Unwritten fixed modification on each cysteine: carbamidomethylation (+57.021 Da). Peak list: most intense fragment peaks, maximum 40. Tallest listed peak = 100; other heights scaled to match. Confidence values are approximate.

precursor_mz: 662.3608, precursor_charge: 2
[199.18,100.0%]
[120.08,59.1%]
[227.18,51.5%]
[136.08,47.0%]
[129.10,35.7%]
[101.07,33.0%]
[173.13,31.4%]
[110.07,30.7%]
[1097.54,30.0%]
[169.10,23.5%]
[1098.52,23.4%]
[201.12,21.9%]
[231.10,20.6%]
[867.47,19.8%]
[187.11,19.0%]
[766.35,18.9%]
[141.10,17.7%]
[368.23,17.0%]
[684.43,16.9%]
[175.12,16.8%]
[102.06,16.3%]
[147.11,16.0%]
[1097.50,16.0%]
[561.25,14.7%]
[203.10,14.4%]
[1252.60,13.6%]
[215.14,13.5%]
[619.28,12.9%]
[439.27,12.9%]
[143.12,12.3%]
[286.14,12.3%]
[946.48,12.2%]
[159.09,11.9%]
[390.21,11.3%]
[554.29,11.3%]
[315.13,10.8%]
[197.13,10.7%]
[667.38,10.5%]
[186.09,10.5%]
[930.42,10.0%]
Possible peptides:
* ILTEAEIDAHLV | very strong
PTMs: none
Mass error: -0.9 ppm
Matched intensity: 34%
Protein match: Proteasome subunit alpha type-6 (Psma6, Q9QUM9)
Measured neutral mass: 1322.707 Da
What each peak is: 199.18 = a2; 227.18 = b2; 110.07 = immonium H; 1097.54 = y10; 867.47 = y8; 368.23 = y3; 102.06 = immonium E; 439.27 = y4; 554.29 = y5; 667.38 = y6

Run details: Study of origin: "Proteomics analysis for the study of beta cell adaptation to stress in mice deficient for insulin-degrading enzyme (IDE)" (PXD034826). Material from Mus musculus was analysed. The sample: strain: NOD; material: pancreatic islets. Protein digestion was performed with trypsin. Instrument | timsTOF. Peaks come from MaxQuant's processed lists, in which most multiply charged fragments are given as 1+.